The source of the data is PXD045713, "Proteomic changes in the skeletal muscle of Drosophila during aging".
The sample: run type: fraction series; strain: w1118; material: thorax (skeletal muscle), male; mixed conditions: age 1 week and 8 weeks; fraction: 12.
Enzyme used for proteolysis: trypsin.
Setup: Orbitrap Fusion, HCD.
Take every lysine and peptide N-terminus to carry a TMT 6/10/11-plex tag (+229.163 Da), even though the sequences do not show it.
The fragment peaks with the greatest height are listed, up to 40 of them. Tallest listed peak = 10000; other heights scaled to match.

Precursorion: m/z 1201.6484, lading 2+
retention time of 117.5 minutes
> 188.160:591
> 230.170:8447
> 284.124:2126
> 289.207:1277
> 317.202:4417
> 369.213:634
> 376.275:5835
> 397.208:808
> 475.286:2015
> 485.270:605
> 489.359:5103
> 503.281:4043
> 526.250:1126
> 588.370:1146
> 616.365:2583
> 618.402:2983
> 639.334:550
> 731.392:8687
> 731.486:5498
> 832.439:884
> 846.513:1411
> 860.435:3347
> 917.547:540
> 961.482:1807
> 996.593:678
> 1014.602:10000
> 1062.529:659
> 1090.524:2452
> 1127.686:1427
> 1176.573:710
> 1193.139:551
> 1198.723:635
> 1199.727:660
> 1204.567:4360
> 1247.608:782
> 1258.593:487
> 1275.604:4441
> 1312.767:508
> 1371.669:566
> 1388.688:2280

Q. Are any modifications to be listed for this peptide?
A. No, none to report.

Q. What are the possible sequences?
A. {"SWLDETENALPADIELK": 0.99}

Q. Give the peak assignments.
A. cleaved tag (230.170), internal PAD (284.124), a1 (289.207), b1 (317.202), y1 (376.275), internal LPAD (397.208), a2 (475.286), b2-H2O (485.270), y2 (489.359), b2 (503.281), internal PADIE (526.250), a3 (588.370), b3 (616.365), y3 (618.402), internal PADIEL (639.334), b4 (731.392), y4 (731.486), a5 (832.439), y5 (846.513), b5 (860.435), y6 (917.547), b6 (961.482), y7-H2O (996.593), y7 (1014.602), a7 (1062.529), b7 (1090.524), y8 (1127.686), a8 (1176.573), prec-NH3 2+ (1193.139), y9 (1198.723), y9 isotope (1199.727), b8 (1204.567), a9 (1247.608), b9 (1275.604), y10 (1312.767), b10-NH3 (1371.669), b10 (1388.688)